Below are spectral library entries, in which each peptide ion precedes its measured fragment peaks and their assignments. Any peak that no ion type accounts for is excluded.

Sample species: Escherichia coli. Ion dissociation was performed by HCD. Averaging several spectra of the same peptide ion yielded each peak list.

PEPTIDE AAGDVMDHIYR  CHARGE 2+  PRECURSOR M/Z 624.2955
588.326 <999> y4 | 175.119 <766> y1 | 834.393 <699> y6 | 143.082 <605> b2 |
115.087 <600> a2 | 110.071 <575> imm H | 703.355 <572> y5 | 244.093 <391> internal AGD |
136.076 <372> imm Y | 315.130 <369> b4 | 200.103 <360> b3 | 1105.510 <341> y9 |
338.183 <315> y2 | 933.463 <307> y7 | 451.267 <220> y3 | 384.133 <197> internal MDH |
129.066 <169> internal AG | 101.071 <165> internal AG-CO | 223.156 <162> internal HI-CO | 251.151 <151> internal HI |
158.092 <143> y1-NH3 | 253.093 <141> internal DH | 553.260 <133> y9^2 | 272.124 <120> internal GDV |
467.235 <118> y7^2 | 1048.491 <113> y8 | 571.300 <106> y4-NH3 | 417.700 <106> y6^2 |
321.155 <100> y2-NH3
ID confidence: almost certain, 99%